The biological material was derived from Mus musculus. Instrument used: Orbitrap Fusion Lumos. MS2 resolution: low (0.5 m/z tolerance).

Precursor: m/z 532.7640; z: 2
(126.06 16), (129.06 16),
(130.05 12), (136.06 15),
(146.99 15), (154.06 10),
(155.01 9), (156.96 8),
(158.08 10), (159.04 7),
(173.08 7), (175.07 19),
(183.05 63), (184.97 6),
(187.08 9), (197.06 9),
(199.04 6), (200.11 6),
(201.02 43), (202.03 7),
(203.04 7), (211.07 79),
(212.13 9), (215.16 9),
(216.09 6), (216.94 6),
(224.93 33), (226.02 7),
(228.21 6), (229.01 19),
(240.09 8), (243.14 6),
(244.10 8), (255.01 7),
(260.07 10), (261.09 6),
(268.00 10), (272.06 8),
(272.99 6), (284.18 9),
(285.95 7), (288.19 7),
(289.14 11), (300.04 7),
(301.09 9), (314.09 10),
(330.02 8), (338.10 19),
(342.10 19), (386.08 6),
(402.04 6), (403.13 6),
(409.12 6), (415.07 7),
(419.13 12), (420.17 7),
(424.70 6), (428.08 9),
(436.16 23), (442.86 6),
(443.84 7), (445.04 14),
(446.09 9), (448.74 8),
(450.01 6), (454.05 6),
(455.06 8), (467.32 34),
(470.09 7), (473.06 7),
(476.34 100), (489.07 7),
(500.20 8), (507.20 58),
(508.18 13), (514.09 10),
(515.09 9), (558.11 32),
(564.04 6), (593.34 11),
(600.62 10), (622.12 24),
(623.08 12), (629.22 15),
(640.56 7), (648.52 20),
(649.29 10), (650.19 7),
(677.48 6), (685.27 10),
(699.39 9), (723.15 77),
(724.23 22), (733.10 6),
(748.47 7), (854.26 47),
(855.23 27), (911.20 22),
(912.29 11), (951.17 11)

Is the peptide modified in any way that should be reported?
Yes, report phosphorylation on S8.

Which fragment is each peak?
146.99	y1
314.09	y2
514.09	y4
854.26	y7
951.17	y8
476.34	y8++
211.07	b2
622.12	b6
129.06	y1-H2O
183.05	a2
623.08	b6 13C
855.23	y7 13C

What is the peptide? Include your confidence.
  LPRPSAES(ph)K 0.98

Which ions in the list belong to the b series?
b2 and b6.

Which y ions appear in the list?
y1, y2, y4, y7 and y8.

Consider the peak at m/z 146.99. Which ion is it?
That's y1 at m/z 146.99, in other words the last residue (K), charge 1+.

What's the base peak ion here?
That's y8++ at m/z 476.34, in other words the last 8 residues (PRPSAESK), charge 2+.